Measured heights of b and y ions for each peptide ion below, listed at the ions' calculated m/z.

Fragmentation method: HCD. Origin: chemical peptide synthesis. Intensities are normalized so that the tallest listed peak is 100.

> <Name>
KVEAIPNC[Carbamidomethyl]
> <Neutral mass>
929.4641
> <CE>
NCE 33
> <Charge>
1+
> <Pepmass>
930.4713
Peak	m/z	norm. int. (%)	Ion
1	179.05	8	y1
2	228.17	5	b2
3	293.09	19	y2
4	357.21	13	b3
5	390.14	100	y3
6	428.25	30	b4
7	503.23	11	y4
8	541.33	87	b5
9	638.39	2	b6
10	752.43	3	b7
END

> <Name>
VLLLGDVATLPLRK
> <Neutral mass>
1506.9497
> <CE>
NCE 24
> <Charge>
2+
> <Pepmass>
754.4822
Peak	m/z	norm. int. (%)	Ion
1	147.11	4	y1
2	213.16	64	b2
3	303.21	5	y2
4	326.24	93	b3
5	416.30	2	y3
6	439.33	20	b4
7	449.30	1	y8++
8	496.35	7	b5
9	506.81	1	y9++
10	513.35	76	y4
11	535.32	9	y10++
12	591.86	46	y11++
13	611.38	26	b6
14	626.43	22	y5
15	648.41	100	y12++
16	681.43	4	b13++
17	704.95	22	y13++
18	710.44	19	b7
19	727.48	40	y6
20	781.48	12	b8
21	798.52	68	y7
22	882.53	8	b9
23	897.59	35	y8
24	995.61	6	b10
25	1012.61	20	y9
26	1069.64	99	y10
27	1182.72	37	y11
28	1295.80	17	y12
29	1361.85	3	b13
30	1408.89	1	y13
END

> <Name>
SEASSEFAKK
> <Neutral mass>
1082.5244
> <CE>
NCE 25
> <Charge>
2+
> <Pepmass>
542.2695
Peak	m/z	norm. int. (%)	Ion
1	147.11	13	y1
2	217.08	82	b2
3	275.21	5	y2
4	288.12	23	b3
5	346.24	2	y3
6	375.15	9	b4
7	434.23	56	y8++
8	493.31	6	y4
9	498.75	14	y9++
10	622.36	7	y5
11	709.39	18	y6
12	796.42	51	y7
13	809.33	2	b8
14	867.46	100	y8
15	937.43	2	b9
END

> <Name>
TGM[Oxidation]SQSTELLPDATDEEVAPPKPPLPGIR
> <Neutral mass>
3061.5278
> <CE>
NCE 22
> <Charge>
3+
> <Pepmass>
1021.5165
Peak	m/z	norm. int. (%)	Ion
1	175.12	2	y1
2	306.11	7	b3
3	393.14	4	b4
4	442.28	2	y4
5	521.20	14	b5
6	536.34	16	y10++
7	571.86	3	y11++
8	608.23	6	b6
9	709.28	3	b7
10	749.47	6	y7
11	838.32	10	b8
12	893.99	3	y17++
13	951.41	16	b9
14	1000.03	100	y19++
15	1056.57	30	y20++
16	1064.49	28	b10
17	1071.67	10	y10
18	1113.11	14	y21++
19	1177.63	8	y22++
20	1228.16	7	y23++
21	1271.67	12	y24++
22	1335.70	2	y25++
23	1379.22	3	y26++
END

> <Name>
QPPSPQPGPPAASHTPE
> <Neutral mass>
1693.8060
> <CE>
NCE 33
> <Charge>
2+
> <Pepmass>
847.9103
Peak	m/z	norm. int. (%)	Ion
1	148.06	11	y1
2	226.12	76	b2
3	245.11	65	y2
4	346.16	15	y3
5	410.20	19	b4
6	507.26	19	b5
7	530.76	6	y11++
8	570.25	9	y5
9	643.31	9	y13++
10	783.88	7	y16++
11	906.43	28	y9
12	963.45	7	y10
13	1060.51	100	y11
14	1285.62	18	y13
15	1469.70	15	y15
END

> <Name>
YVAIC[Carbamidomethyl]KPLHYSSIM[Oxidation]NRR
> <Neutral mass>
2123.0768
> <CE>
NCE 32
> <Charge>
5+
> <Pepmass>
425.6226
Peak	m/z	norm. int. (%)	Ion
1	175.12	22	y1
2	263.14	17	b2
3	334.18	7	b3
4	353.19	1	y5++
5	393.86	18	y9+++
6	431.56	2	y10+++
7	440.23	26	y7++
8	445.26	2	y3
9	463.91	19	y11+++
10	506.61	11	y12+++
11	511.60	2	b13+++
12	521.76	34	y8++
13	541.79	2	b9++
14	559.95	32	y13+++
15	560.61	17	b14+++
16	590.29	24	y9++
17	592.30	3	y4
18	597.64	7	y14+++
19	598.63	2	b15+++
20	607.29	2	b5
21	621.32	9	y15+++
22	646.83	8	y10++
23	654.35	5	y16+++
24	695.36	100	y11++
25	735.39	1	b6
26	759.40	8	y12++
27	839.42	9	y13++
28	840.42	5	b14++
29	1042.51	1	y8
END